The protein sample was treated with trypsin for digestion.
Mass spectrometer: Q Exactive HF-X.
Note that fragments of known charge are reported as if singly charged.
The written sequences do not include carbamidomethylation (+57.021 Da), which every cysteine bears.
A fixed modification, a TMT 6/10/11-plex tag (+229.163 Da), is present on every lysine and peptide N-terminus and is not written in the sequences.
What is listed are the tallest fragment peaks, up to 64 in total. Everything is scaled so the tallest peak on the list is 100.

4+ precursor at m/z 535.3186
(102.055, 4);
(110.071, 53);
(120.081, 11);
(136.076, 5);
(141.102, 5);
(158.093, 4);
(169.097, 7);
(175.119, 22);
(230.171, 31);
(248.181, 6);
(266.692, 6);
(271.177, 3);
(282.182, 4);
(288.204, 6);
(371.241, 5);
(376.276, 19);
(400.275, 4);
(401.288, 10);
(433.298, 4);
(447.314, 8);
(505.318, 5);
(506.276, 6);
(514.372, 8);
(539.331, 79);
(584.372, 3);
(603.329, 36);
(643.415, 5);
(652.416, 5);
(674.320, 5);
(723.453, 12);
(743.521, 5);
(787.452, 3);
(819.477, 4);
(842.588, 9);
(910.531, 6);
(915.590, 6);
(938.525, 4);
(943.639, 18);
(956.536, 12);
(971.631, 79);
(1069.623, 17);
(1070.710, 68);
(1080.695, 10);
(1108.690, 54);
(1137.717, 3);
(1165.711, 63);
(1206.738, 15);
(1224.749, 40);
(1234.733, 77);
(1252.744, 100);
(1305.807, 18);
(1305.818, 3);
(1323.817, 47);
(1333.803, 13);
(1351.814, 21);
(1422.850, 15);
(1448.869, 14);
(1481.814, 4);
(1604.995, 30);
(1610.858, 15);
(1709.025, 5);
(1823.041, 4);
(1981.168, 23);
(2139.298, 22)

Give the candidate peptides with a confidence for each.
VGKVEHGSVALPAIM(ox)R
How sure: 0.98

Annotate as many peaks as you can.
175.12 is y1, 506.28 is y4, 603.33 is y5, 787.45 is y7, 743.52 is b3, 842.59 is b4, 971.63 is b5, 1108.69 is b6, 1165.71 is b7, 1252.74 is b8, 1351.81 is b9, 1422.85 is b10, 158.09 is y1-NH3, 371.24 is y3-CH4SO, 539.33 is y5-CH4SO, 652.42 is y6-CH4SO, 723.45 is y7-CH4SO, 1234.73 is b8-H2O, 1333.80 is b9-H2O, 943.64 is a5, 1080.70 is a6, 1137.72 is a7, 1224.75 is a8, 1323.82 is a9, 141.10 is int. PA-CO, 169.10 is int. PA, 282.18 is int. ALP, 102.06 is imm E, 110.07 is imm H, 230.17 is intact tag

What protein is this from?
Talin-1 (TLN1, Q9Y490), residues 439 to 454.

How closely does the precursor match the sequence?
By calculation the m/z is 535.3185, which means an error of +0.3 ppm.

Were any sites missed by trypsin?
1: after K3.